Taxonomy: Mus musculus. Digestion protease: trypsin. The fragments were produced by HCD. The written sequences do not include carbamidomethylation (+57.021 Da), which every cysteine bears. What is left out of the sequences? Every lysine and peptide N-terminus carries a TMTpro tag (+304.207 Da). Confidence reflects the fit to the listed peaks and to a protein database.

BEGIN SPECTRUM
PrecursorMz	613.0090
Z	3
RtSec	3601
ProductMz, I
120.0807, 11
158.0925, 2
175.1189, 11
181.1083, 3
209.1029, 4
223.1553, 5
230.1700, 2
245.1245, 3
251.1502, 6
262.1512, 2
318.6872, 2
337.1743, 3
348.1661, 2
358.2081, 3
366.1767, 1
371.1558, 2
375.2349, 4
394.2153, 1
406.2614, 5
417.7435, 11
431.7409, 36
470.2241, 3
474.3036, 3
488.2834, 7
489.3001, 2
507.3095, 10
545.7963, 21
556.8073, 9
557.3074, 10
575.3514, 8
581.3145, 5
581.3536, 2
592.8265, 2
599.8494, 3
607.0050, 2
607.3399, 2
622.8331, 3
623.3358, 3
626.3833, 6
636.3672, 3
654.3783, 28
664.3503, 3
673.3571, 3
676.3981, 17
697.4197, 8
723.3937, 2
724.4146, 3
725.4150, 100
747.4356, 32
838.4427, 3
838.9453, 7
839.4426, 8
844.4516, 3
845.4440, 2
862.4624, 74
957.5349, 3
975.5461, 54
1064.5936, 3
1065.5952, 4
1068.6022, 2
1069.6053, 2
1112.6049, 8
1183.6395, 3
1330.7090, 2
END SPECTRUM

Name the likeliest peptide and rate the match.
TTFAHLDATTVLSR (secure)

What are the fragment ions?
y1 175.1189, y2 262.1512, y3 375.2349, y4 474.3036, y5 575.3514, y6 676.3981, y7 747.4356, y10 1112.6049, y10(2+) 556.8073, y11 1183.6395, y12 1330.7090, b1 406.2614, b2 507.3095, b3 654.3783, b4 725.4150, b5(2+) 431.7409, b6(2+) 488.2834, b7(2+) 545.7963, b8(2+) 581.3145, y1-NH3 158.0925, y2-NH3 245.1245, y3-NH3 358.2081, y8-NH3 845.4440, b2-H2O 489.3001, b3-H2O 636.3672, b9-H2O(2+) 622.8331, b10-H2O(2+) 673.3571, a3 626.3833, a4 697.4197, precursor-H2O(3+) 607.0050, precursor-NH3(3+) 607.3399, int(AH-CO) 181.1083, int(AH) 209.1029, int(HL-CO) 223.1553, int(HL) 251.1502, int(HLD) 366.1767, F immonium 120.0807, y10(2+) M+1 557.3074, b9-H2O(2+) M+1 623.3358

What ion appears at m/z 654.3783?
m/z 654.3783 is labelled b3, which refers to the first 3 residues (TTF), charge 1+.

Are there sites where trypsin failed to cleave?
Missed cleavages: none.